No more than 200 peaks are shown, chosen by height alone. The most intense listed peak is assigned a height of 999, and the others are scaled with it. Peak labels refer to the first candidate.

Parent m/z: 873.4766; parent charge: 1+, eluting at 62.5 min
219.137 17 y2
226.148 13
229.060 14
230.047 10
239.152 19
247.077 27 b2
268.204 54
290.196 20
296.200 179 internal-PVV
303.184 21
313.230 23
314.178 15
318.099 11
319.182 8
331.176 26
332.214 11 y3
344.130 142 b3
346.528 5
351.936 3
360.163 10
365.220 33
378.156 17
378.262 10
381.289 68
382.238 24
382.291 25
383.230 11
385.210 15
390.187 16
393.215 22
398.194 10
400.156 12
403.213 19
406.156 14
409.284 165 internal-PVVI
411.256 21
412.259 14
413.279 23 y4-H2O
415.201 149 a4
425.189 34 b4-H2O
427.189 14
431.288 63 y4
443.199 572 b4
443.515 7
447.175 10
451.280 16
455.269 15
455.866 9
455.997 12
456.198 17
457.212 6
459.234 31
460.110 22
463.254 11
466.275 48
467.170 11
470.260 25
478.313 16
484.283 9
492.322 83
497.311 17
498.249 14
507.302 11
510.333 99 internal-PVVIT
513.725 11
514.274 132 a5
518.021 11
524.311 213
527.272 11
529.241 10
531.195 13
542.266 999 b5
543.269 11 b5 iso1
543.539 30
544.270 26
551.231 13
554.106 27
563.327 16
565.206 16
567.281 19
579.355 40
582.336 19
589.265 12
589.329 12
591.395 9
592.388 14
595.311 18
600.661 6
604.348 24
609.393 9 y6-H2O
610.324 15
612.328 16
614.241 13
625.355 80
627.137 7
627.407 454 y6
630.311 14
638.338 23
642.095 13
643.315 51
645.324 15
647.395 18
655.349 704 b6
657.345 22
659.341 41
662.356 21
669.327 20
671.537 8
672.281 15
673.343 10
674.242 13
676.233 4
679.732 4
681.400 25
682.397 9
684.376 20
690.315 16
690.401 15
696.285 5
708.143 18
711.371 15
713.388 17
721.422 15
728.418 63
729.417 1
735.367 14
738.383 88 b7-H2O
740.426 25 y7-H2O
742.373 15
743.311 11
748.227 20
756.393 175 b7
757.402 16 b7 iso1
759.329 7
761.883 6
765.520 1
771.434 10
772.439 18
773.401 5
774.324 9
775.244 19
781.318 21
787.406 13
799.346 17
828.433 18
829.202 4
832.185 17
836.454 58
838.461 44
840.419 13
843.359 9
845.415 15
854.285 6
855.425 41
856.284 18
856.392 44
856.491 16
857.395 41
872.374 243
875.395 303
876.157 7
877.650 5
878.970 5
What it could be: {"DMPVVITV": 0.99}
Modified residues: none
Molecular formula: C39H68N8O12S
Calculated mass: 872.4677 Da
Bond coverage: 6 of 7
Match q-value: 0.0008

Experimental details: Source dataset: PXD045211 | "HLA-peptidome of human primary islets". Species of origin: Homo sapiens. Conditions of this sample: material: pancreatic islets; clinical group: non-diabetic donor; treatment: none (untreated); extract: HLA class I-bound peptides (W6/32 immunoprecipitation). No protease digestion was performed before the peptides were measured. Spectra from timsTOF SCP.